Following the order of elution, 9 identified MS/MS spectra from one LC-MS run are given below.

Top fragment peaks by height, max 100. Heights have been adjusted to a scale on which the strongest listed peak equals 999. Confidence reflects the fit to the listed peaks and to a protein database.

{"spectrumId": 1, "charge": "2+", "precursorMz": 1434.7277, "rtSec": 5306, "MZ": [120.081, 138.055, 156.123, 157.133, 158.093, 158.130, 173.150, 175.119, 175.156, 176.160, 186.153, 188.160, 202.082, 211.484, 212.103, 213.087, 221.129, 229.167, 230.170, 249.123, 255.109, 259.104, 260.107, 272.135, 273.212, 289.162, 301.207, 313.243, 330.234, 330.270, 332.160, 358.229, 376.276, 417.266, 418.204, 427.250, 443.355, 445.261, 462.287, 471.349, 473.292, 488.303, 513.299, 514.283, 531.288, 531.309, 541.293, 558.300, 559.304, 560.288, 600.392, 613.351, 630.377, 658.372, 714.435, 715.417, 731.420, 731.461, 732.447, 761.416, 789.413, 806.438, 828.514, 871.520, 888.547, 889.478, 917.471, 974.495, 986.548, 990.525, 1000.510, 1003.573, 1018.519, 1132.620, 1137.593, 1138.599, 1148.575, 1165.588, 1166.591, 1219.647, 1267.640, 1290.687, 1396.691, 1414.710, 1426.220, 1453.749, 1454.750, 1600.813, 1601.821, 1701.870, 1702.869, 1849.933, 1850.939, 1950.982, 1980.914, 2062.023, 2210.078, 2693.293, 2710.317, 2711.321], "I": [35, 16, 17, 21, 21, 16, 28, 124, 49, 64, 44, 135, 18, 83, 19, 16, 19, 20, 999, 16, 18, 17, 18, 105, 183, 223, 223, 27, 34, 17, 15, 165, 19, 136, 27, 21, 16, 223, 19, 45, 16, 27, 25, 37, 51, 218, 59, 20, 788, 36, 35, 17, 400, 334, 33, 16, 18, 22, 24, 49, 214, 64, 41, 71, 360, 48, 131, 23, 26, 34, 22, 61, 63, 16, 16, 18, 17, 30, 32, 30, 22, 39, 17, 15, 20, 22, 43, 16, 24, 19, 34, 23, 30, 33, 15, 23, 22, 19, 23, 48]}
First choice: (tmt)-AGSNVMQTFTFYASEDK(tmt)LENR isolated at M+2
Probability: 0.99
Elemental formula: C120[13C]8H198N30[15N]2O40S
Bond coverage: 20 of 20
Precursor neutral mass: 2867.441 Da (M+2 peak)
Fragment ions:
* 175.119 = y1
* 289.162 = y2
* 418.204 = y3
* 531.288 = y4
* 888.547 = y5
* 1003.573 = y6
* 1132.620 = y7
* 1219.647 = y8
* 1290.687 = y9
* 1453.749 = y10
* 1600.813 = y11
* 1701.870 = y12
* 301.207 = b1
* 358.229 = b2
* 445.261 = b3
* 559.304 = b4
* 658.372 = b5
* 789.413 = b6
* 917.471 = b7
* 1018.519 = b8
* 1165.588 = b9
* 158.093 = y1-NH3
* 272.135 = y2-NH3
* 871.520 = y5-NH3
* 986.548 = y6-NH3
* 427.250 = b3-H2O
* 541.293 = b4-H2O
* 1000.510 = b8-H2O
* 273.212 = a1
* 330.234 = a2
* 417.266 = a3
* 531.309 = a4
* 630.377 = a5
* 761.416 = a6
* 889.478 = a7
* 990.525 = a8
* 1137.593 = a9
* 202.082 = int. SN
* 221.129 = int. TF-CO
* 249.123 = int. TF
* 259.104 = int. GSN
* 260.107 = int. MQ
* 443.355 = int. K(tmt)L-CO
* 471.349 = int. K(tmt)L
* 473.292 = int. DK(tmt)
* 600.392 = int. K(tmt)LE
* 714.435 = int. K(tmt)LEN
* 715.417 = int. EDK(tmt)L
* 120.081 = F immonium
* 230.170 = intact tag
* 1138.599 = a9 iso1
* 1166.591 = b9 iso1
* 1454.750 = y10 iso1
* 1601.821 = y11 iso1
* 1702.869 = y12 iso1

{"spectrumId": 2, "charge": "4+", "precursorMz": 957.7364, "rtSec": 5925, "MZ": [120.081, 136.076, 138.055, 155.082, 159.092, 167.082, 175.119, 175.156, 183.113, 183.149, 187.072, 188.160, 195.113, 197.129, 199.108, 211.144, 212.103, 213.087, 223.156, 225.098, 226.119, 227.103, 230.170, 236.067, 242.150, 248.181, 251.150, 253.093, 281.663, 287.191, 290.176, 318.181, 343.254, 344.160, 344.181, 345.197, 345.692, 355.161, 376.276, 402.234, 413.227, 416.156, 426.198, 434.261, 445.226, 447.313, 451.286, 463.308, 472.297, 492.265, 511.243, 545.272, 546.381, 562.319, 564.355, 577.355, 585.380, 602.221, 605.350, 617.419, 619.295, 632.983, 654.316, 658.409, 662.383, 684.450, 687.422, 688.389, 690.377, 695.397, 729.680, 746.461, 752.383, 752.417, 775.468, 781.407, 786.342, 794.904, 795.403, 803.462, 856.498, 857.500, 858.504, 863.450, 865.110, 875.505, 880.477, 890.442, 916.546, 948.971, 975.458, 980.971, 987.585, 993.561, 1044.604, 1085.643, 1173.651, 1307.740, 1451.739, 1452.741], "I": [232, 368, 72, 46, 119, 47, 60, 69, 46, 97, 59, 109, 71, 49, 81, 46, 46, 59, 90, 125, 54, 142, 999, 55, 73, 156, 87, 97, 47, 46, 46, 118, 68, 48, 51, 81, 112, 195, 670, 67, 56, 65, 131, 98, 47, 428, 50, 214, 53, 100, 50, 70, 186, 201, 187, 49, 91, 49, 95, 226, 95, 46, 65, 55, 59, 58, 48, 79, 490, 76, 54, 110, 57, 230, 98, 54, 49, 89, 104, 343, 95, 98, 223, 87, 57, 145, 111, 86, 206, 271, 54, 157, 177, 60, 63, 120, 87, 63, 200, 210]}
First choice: (tmt)-DFIM(ox)HC(cam)FEYK(tmt)DPETGVNYLIQGMTSK(tmt) isolated at M+1
Probability: 0.95
Elemental formula: C163[13C]12H267N36[15N]3O50S3
Bond coverage: 14 of 25
Precursor neutral mass: 3826.916 Da (M+1 peak)
Fragment ions:
* 376.276 = y1
* 463.308 = y2
* 564.355 = y3
* 695.397 = y4
* 752.417 = y5
* 880.477 = y6
* 993.561 = y7
* 345.197 = b1
* 492.265 = b2
* 605.350 = b3
* 752.383 = b4
* 445.226 = b5(2+)
* 980.971 = b11(2+)
* 654.316 = b11(3+)
* 729.680 = b13(3+)
* 863.450 = y6-NH3
* 688.389 = b4-CH4SO
* 577.355 = a3
* 120.081 = F immonium
* 136.076 = Y immonium
* 230.170 = intact tag

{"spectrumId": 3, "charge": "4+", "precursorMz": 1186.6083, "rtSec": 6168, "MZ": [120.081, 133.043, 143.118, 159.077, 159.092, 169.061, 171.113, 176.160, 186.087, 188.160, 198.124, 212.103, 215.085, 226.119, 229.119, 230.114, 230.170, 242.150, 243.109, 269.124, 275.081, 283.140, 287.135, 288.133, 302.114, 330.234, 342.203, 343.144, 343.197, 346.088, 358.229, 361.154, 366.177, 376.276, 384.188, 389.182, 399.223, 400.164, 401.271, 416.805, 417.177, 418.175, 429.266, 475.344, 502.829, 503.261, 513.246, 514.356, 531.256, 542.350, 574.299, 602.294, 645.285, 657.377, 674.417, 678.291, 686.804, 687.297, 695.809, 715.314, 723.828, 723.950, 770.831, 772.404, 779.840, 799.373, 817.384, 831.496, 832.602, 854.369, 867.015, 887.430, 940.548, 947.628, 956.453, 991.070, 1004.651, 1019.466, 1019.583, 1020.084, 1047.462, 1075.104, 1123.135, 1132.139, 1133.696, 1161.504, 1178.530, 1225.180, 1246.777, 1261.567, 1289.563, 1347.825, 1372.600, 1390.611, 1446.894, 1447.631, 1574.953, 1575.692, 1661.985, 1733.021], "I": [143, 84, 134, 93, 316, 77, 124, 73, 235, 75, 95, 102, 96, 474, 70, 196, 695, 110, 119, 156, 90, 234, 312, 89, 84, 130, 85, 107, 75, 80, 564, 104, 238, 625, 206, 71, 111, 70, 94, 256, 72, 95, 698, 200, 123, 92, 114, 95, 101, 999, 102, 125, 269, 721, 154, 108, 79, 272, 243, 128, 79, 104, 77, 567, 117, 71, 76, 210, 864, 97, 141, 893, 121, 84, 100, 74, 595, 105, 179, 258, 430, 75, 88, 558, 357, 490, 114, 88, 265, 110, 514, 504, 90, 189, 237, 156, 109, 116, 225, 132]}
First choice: (tmt)-QAIDDDC(cam)NQTGQM(ox)TAGLLDWPQGTFASQVTLEGDK(tmt)VK(tmt) isolated at M+2
Probability: 0.90
Elemental formula: C195[13C]12H329N50[15N]3O69S2
Bond coverage: 29 of 36
Precursor neutral mass: 4742.404 Da (M+2 peak)
Fragment ions:
* 376.276 = y1
* 475.344 = y2
* 832.602 = y3
* 416.805 = y3(2+)
* 947.628 = y4
* 1004.651 = y5
* 502.829 = y5(2+)
* 1133.696 = y6
* 1246.777 = y7
* 1347.825 = y8
* 674.417 = y8(2+)
* 1446.894 = y9
* 723.950 = y9(2+)
* 1574.953 = y10
* 1661.985 = y11
* 831.496 = y11(2+)
* 1733.021 = y12
* 867.015 = y12(2+)
* 940.548 = y13(2+)
* 991.070 = y14(2+)
* 1019.583 = y15(2+)
* 1132.139 = y17(2+)
* 1225.180 = y18(2+)
* 358.229 = b1
* 429.266 = b2
* 542.350 = b3
* 657.377 = b4
* 772.404 = b5
* 887.430 = b6
* 1047.462 = b7
* 1161.504 = b8
* 1289.563 = b9
* 1390.611 = b10
* 1447.631 = b11
* 1575.692 = b12
* 1075.104 = y16-NH3(2+)
* 1123.135 = y17-H2O(2+)
* 1372.600 = b10-H2O
* 330.234 = a1
* 401.271 = a2
* 514.356 = a3
* 1019.466 = a7
* 1261.567 = a9
* 143.118 = int. GL-CO
* 159.077 = int. TG
* 171.113 = int. GL
* 186.087 = int. GQ
* 198.124 = int. PQ-CO
* 212.103 = int. QT-H2O
* 226.119 = int. PQ
* 229.119 = int. ID
* 230.114 = int. QT
* 242.150 = int. AGL
* 243.109 = int. NQ
* 269.124 = int. QTG-H2O
* 275.081 = int. C(cam)N
* 283.140 = int. PQG
* 287.135 = int. QTG
* 302.114 = int. DW
* 342.203 = int. LLD
* 343.197 = int. TAGL
* 346.088 = int. DDD
* 384.188 = int. PQGT
* 399.223 = int. GLLD
* 531.256 = int. PQGTF
* 602.294 = int. PQGTFA
* 120.081 = F immonium
* 133.043 = C(cam) immonium
* 159.092 = W immonium
* 230.170 = intact tag
* 1020.084 = y15(2+) iso1

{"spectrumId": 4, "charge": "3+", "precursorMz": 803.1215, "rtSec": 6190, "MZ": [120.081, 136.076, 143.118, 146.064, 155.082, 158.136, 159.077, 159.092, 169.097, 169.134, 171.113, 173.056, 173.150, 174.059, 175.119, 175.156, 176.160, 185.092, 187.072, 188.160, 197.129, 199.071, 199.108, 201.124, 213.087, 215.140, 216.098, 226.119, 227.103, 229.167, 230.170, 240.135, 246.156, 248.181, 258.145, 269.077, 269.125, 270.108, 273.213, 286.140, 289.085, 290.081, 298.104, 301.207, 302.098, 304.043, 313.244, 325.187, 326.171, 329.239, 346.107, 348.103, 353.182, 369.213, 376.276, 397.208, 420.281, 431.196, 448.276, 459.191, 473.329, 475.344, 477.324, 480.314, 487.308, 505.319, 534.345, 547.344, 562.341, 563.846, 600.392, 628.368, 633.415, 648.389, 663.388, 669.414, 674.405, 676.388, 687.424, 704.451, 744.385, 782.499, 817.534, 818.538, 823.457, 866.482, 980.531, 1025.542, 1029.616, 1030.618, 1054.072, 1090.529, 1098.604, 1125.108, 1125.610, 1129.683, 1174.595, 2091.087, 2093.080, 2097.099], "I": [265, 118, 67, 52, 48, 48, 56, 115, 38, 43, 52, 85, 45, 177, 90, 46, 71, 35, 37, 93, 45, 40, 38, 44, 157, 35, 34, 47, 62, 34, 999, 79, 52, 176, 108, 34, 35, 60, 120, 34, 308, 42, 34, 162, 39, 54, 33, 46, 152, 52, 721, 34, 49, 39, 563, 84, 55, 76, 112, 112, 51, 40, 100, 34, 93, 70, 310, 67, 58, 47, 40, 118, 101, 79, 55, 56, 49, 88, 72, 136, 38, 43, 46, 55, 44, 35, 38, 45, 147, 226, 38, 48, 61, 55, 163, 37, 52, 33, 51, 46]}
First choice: (tmt)-AFVEFLTDEIK(tmt)EEK(tmt), carrying a sodium ion in place of a proton (+21.982 Da) at an undetermined site
Probability: 0.90
Precursor neutral mass: 2406.343 Da
Fragment ions:
* 376.276 = y1
* 505.319 = y2
* 563.846 = y5(2+)
* 628.368 = y6(2+)
* 866.482 = y10(2+)
* 980.531 = y12(2+)
* 1054.072 = y13(2+)
* 301.207 = b1
* 448.276 = b2
* 547.344 = b3
* 676.388 = b4
* 823.457 = b5
* 487.308 = y2-H2O
* 273.213 = a1
* 420.281 = a2
* 648.389 = a4
* 600.392 = int. EIK(tmt)
* 120.081 = F immonium
* 230.170 = intact tag

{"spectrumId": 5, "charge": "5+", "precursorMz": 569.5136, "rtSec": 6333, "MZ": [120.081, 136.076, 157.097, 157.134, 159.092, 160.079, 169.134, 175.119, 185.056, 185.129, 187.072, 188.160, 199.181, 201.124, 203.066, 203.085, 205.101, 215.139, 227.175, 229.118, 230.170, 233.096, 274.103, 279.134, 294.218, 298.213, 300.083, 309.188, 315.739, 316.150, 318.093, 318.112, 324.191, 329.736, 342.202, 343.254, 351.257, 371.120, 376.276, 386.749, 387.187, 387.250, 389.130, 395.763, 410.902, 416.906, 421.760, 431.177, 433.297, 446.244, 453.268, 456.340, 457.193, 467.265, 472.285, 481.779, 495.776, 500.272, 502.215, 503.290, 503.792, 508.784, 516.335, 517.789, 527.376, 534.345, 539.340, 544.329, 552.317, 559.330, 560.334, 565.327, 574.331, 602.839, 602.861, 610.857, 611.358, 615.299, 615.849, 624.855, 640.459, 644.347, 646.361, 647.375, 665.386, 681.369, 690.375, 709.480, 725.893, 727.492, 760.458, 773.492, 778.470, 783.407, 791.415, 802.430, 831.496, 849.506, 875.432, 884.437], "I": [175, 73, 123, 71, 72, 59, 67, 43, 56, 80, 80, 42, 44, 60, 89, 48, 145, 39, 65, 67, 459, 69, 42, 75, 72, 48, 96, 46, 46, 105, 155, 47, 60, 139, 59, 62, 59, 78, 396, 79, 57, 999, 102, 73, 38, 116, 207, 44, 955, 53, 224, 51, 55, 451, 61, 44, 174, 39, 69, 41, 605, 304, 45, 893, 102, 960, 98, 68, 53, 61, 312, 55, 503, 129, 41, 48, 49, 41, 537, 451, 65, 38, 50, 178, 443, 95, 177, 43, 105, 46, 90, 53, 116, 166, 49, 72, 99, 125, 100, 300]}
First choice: (tmt)-K(tmt)ADC(cam)TITMADSDLLALMTGK(tmt) isolated at M+1
Probability: 0.99
Elemental formula: C113[13C]12H215N26[15N]3O38S3
Bond coverage: 17 of 19
Precursor neutral mass: 2842.532 Da (M+1 peak)
Fragment ions:
* 376.276 = y1
* 433.297 = y2
* 534.345 = y3
* 665.386 = y4
* 778.470 = y5
* 849.506 = y6
* 294.218 = b1(2+)
* 329.736 = b2(2+)
* 773.492 = b3
* 387.250 = b3(2+)
* 467.265 = b4(2+)
* 517.789 = b5(2+)
* 574.331 = b6(2+)
* 624.855 = b7(2+)
* 690.375 = b8(2+)
* 725.893 = b9(2+)
* 783.407 = b10(2+)
* 884.437 = b12(2+)
* 516.335 = y3-H2O
* 647.375 = y4-H2O
* 324.191 = y4-H2O(2+)
* 760.458 = y5-H2O
* 831.496 = y6-H2O
* 640.459 = b2-H2O
* 508.784 = b5-H2O(2+)
* 565.327 = b6-H2O(2+)
* 615.849 = b7-H2O(2+)
* 681.369 = b8-H2O(2+)
* 875.432 = b12-H2O(2+)
* 157.134 = int. LA-CO
* 185.056 = int. DS-H2O
* 185.129 = int. LA
* 187.072 = int. AD
* 199.181 = int. LL-CO
* 201.124 = int. DL-CO
* 203.066 = int. DS
* 203.085 = int. MA
* 205.101 = int. TM-CO
* 215.139 = int. TI
* 227.175 = int. LL
* 229.118 = int. DL
* 233.096 = int. TM
* 274.103 = int. ADS
* 298.213 = int. LLA
* 300.083 = int. DSD-H2O
* 316.150 = int. SDL
* 318.093 = int. DSD
* 318.112 = int. MAD
* 342.202 = int. DLL
* 389.130 = int. ADSD
* 431.177 = int. DSDL
* 230.170 = intact tag

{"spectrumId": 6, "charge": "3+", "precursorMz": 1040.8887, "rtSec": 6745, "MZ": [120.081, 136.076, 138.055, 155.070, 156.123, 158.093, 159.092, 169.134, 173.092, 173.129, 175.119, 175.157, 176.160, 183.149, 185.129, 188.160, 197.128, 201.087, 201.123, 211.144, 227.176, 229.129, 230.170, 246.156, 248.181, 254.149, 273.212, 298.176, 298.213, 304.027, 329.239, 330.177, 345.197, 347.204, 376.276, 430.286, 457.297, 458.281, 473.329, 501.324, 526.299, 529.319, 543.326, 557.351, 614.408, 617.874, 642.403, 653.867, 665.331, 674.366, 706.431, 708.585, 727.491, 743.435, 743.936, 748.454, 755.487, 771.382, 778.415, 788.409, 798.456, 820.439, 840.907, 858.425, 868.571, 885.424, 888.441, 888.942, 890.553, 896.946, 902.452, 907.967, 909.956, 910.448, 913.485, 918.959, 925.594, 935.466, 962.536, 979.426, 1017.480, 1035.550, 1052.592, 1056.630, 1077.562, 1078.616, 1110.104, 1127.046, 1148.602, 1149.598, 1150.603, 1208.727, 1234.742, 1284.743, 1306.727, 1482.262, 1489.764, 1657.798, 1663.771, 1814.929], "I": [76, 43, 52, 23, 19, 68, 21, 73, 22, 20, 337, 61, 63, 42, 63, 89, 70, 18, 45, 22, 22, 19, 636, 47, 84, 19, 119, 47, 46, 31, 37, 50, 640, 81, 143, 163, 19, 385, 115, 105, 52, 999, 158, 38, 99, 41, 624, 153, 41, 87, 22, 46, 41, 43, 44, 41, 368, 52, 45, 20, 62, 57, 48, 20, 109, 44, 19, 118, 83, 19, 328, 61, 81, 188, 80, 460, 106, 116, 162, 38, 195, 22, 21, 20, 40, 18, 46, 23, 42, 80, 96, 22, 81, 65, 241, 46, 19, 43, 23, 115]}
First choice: (tmt)-DLAILLGMLDPVEK(tmt)DDNNMPVTAR, carrying a sodium ion in place of a proton (+21.982 Da) at an undetermined site
Probability: 0.90
Precursor neutral mass: 3119.644 Da
Fragment ions:
* 175.119 = y1
* 246.156 = y2
* 347.204 = y3
* 543.326 = y5
* 674.366 = y6
* 788.409 = y7
* 902.452 = y8
* 1017.480 = y9
* 1489.764 = y11
* 1814.929 = y14
* 907.967 = y14(2+)
* 1127.046 = y18(2+)
* 345.197 = b1
* 458.281 = b2
* 529.319 = b3
* 642.403 = b4
* 755.487 = b5
* 868.571 = b6
* 925.594 = b7
* 1056.630 = b8
* 1306.727 = b10
* 1052.592 = b15(2+)
* 1110.104 = b16(2+)
* 158.093 = y1-NH3
* 229.129 = y2-NH3
* 330.177 = y3-NH3
* 526.299 = y5-NH3
* 771.382 = y7-NH3
* 885.424 = y8-NH3
* 430.286 = a2
* 501.324 = a3
* 614.408 = a4
* 727.491 = a5
* 169.134 = int. PV-CO
* 173.092 = int. TA
* 173.129 = int. VT-CO
* 185.129 = int. LA
* 197.128 = int. PV
* 201.123 = int. VT
* 227.176 = int. IL
* 298.176 = int. PVT
* 298.213 = int. LAI
* 798.456 = int. PVEK(tmt)D
* 913.485 = int. PVEK(tmt)DD
* 230.170 = intact tag

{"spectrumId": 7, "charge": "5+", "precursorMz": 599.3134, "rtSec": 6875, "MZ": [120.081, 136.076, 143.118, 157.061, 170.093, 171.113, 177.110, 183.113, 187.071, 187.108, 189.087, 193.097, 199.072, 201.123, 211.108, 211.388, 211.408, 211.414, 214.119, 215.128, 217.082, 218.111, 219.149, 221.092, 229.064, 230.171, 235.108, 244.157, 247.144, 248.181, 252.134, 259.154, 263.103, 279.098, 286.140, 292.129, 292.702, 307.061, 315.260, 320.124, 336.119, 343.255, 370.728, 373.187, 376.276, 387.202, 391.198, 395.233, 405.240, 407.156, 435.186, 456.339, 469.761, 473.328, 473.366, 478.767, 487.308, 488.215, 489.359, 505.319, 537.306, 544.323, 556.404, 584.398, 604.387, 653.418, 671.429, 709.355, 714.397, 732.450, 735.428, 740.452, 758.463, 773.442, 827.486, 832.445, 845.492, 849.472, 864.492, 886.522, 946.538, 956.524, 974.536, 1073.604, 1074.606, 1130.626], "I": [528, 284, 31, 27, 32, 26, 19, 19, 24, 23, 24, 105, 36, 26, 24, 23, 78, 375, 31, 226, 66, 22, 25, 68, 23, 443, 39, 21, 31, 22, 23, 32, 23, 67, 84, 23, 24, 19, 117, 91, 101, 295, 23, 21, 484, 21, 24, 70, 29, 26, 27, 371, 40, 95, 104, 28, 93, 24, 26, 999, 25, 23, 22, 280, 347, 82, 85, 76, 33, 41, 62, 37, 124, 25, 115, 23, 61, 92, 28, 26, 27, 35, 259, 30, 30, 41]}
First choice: (tmt)-ILQSSSEVGYDAMLGDFVNMVEK(tmt) isolated at M+2
Probability: 0.99
Elemental formula: C126[13C]8H214N28[15N]2O42S2
Bond coverage: 14 of 22
Precursor neutral mass: 2991.531 Da (M+2 peak)
Fragment ions:
* 376.276 = y1
* 505.319 = y2
* 604.387 = y3
* 735.428 = y4
* 849.472 = y5
* 343.255 = b1
* 456.339 = b2
* 584.398 = b3
* 671.429 = b4
* 758.463 = b5
* 845.492 = b6
* 974.536 = b7
* 1073.604 = b8
* 1130.626 = b9
* 487.308 = y2-H2O
* 244.157 = y2-H2O(2+)
* 832.445 = y5-NH3
* 653.418 = b4-H2O
* 740.452 = b5-H2O
* 827.486 = b6-H2O
* 956.524 = b7-H2O
* 315.260 = a1
* 556.404 = a3
* 946.538 = a7
* 143.118 = int. LG-CO
* 171.113 = int. LG
* 187.071 = int. DA
* 189.087 = int. SE-CO
* 193.097 = int. GY-CO
* 199.072 = int. SE-H2O
* 214.119 = int. VN
* 217.082 = int. SE
* 219.149 = int. FV-CO
* 221.092 = int. GY
* 235.108 = int. DF-CO
* 247.144 = int. FV
* 263.103 = int. DF
* 279.098 = int. YD
* 286.140 = int. EVG
* 320.124 = int. GDF
* 336.119 = int. GYD
* 407.156 = int. GYDA
* 435.186 = int. VGYD
* 120.081 = F immonium
* 136.076 = Y immonium
* 230.171 = intact tag
* 1074.606 = b8 iso1

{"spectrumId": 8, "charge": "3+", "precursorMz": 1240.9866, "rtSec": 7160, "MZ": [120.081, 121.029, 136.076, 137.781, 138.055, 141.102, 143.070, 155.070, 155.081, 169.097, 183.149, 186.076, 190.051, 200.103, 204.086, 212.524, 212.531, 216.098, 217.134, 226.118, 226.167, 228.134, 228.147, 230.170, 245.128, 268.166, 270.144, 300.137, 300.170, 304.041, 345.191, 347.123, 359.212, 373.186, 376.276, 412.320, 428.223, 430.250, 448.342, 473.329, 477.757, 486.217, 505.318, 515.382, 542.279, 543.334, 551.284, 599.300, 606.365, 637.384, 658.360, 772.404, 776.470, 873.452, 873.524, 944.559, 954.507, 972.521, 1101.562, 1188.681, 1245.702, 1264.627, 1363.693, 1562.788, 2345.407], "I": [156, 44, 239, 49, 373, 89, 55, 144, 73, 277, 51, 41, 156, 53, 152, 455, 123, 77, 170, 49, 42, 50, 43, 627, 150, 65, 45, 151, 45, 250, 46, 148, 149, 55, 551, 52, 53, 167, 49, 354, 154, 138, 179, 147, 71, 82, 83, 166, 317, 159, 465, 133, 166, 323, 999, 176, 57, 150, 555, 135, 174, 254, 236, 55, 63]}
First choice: (tmt)-EALDNTVEYVAQNTPAMWLVGPFAPGITEK(tmt) isolated at M+1
Probability: 0.95
Elemental formula: C164[13C]8H265N37[15N]2O50S
Bond coverage: 19 of 29
Precursor neutral mass: 3719.938 Da (M+1 peak)
Fragment ions:
* 376.276 = y1
* 505.318 = y2
* 606.365 = y3
* 776.470 = y5
* 873.524 = y6
* 944.559 = y7
* 1188.681 = y9
* 1245.702 = y10
* 359.212 = b1
* 430.250 = b2
* 543.334 = b3
* 658.360 = b4
* 772.404 = b5
* 873.452 = b6
* 972.521 = b7
* 1101.562 = b8
* 1264.627 = b9
* 1363.693 = b10
* 1562.788 = b12
* 954.507 = b7-H2O
* 141.102 = int. PA-CO
* 155.081 = int. GP
* 169.097 = int. PA
* 200.103 = int. AQ
* 216.098 = int. NT
* 217.134 = int. PF-CO
* 226.118 = int. APG
* 245.128 = int. PF
* 268.166 = int. PGI
* 270.144 = int. TPA
* 300.137 = int. PAM
* 300.170 = int. WL
* 373.186 = int. GPFA
* 486.217 = int. PAMW
* 599.300 = int. PAMWL
* 120.081 = F immonium
* 136.076 = Y immonium
* 230.170 = intact tag

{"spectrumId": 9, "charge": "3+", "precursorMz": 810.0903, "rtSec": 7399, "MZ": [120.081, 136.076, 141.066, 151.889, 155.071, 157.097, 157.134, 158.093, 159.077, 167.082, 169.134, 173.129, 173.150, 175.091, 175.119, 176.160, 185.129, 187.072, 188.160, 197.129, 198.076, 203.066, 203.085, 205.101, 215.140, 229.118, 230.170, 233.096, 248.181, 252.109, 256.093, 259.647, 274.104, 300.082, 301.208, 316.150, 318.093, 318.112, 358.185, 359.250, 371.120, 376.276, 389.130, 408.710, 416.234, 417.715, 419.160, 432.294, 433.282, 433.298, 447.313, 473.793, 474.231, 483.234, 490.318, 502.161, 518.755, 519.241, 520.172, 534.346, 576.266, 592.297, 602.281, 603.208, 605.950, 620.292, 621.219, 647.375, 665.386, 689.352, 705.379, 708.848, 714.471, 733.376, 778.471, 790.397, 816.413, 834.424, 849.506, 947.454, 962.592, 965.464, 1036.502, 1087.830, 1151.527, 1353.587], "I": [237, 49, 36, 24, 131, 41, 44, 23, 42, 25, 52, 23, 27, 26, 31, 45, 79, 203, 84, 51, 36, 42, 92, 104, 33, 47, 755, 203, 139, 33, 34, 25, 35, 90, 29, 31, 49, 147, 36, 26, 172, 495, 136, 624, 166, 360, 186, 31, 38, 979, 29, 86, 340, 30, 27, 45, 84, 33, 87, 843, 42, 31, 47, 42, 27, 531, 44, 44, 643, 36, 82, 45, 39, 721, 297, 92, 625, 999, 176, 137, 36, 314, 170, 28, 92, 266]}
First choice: (tmt)-ADCTITMADSDLLALMTGK(tmt)
Probability: 0.99
Elemental formula: C97[13C]8H180N22[15N]2O34S3
Bond coverage: 17 of 18
Precursor neutral mass: 2427.249 Da
Fragment ions:
* 376.276 = y1
* 433.298 = y2
* 534.346 = y3
* 665.386 = y4
* 778.471 = y5
* 849.506 = y6
* 962.592 = y7
* 301.208 = b1
* 416.234 = b2
* 519.241 = b3
* 620.292 = b4
* 733.376 = b5
* 834.424 = b6
* 965.464 = b7
* 1036.502 = b8
* 1151.527 = b9
* 1353.587 = b11
* 359.250 = y1-NH3
* 647.375 = y4-H2O
* 602.281 = b4-H2O
* 816.413 = b6-H2O
* 947.454 = b7-H2O
* 592.297 = a4
* 705.379 = a5
* 141.066 = int. TG-H2O
* 157.134 = int. LA-CO
* 159.077 = int. TG
* 175.091 = int. MA-CO
* 185.129 = int. LA
* 187.072 = int. AD
* 197.129 = int. TI-H2O
* 203.066 = int. DS
* 203.085 = int. MA
* 205.101 = int. TM-CO
* 215.140 = int. TI
* 229.118 = int. DL
* 233.096 = int. TM
* 256.093 = int. ADS-H2O
* 274.104 = int. ADS
* 300.082 = int. DSD-H2O
* 316.150 = int. SDL
* 318.093 = int. DSD
* 318.112 = int. MAD
* 389.130 = int. ADSD
* 419.160 = int. TMAD
* 230.170 = intact tag

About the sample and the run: The sample derives from Mus musculus. Recorded for this sample: material: liver. Protein digestion was performed with trypsin. Instrument used: Q Exactive HF.